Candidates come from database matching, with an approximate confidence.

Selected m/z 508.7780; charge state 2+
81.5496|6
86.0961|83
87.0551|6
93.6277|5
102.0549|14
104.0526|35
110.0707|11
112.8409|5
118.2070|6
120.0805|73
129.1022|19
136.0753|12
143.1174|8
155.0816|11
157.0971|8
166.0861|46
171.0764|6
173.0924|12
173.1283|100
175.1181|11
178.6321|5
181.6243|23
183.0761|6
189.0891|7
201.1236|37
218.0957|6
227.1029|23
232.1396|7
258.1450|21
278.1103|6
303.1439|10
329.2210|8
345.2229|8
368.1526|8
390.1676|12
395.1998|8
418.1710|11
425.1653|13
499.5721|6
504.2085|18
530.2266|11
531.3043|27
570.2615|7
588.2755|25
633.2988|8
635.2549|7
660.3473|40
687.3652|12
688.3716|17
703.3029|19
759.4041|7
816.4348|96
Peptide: SLGVEWIGR
Probability: 99%
Theoretical neutral mass: 1015.5451 Da
Precursor mass error: -3.6 ppm
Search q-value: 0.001
Observed mass: 1015.541 Da
Specificity: one end was not made by the enzyme
Residues the ladder does not order: S1-L2
Explained peaks:
* 173.1283 = a2
* 816.4348 = y7
* 86.0961 = Imm-L/I
* 660.3473 = y5
* 201.1236 = b2
* 531.3043 = y4
* 258.1450 = b3
* 129.1022 = int GV-CO
* 102.0549 = Imm-E
* 175.1181 = y1
* 157.0971 = int GV
* 345.2229 = y3
* 232.1396 = y2
* 759.4041 = y6

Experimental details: The origin of the sample is Arabidopsis thaliana. Sample details: genotype: DCS2 overexpression (YFP tag); treatment: immunoprecipitation bait DCS2 (YFP tag). For digestion, trypsin was used. The measurements used Orbitrap Fusion as the mass spectrometer and HCD for fragmentation.